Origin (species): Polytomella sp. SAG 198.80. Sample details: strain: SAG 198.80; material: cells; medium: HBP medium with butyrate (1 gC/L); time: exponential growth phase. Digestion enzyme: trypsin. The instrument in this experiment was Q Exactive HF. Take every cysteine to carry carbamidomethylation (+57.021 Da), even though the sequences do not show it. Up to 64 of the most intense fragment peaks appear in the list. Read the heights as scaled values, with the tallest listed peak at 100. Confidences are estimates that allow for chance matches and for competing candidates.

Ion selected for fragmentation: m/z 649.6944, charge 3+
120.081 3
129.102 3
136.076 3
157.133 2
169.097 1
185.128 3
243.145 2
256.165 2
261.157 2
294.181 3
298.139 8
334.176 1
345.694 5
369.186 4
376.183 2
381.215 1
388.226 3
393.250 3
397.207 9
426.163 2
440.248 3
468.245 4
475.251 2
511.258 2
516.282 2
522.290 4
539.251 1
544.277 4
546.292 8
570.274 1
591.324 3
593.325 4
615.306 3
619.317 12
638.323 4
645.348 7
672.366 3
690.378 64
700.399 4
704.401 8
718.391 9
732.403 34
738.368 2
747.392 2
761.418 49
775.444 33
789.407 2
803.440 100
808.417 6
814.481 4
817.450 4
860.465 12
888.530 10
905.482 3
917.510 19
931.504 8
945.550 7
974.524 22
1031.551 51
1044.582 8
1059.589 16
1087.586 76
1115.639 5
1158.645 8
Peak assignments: imm(F) (120.081) | y1-H2O (129.102) | LA-CO internal (157.133) | AP internal (169.097) | LA internal (185.128) | y2 (294.181) | PAE internal (298.139) | y6(2+) (345.694) | y7(2+) (381.215) | y3 (393.250) | PAEV internal (397.207) | y11(2+) (516.282) | y4 (522.290) | PAEVF internal (544.277) | a5 (591.324) | y5 (593.325) | b5 (619.317) | y6-H2O (672.366) | y6 (690.378) | b6 (732.403) | y7 (761.418) | a7 (775.444) | b7 (803.440) | y9 (917.510) | y10 (974.524) | y11 (1031.551) | a11 (1059.589) | b11 (1087.586)
Proposed sequence: FRDTVLALGGGVAPAEVFK
Probability: 99%
Modifications: none
Elemental formula: C90H143N23O25
Theoretical neutral mass: 1946.0625 Da
Mass error: -0.6 ppm
Cleavages seen: 13 of 18
Residues the ladder does not order: F1-V5, F18-K19
Further peaks fit a co-eluting peptide: FDYIFEQQAYVAVDNK (3+, m/z 650.65): y2 (261.157) | y3 (376.183) | b3 (426.163) | y4 (475.251) | b4 (539.251) | y5 (546.292) | y7 (808.417)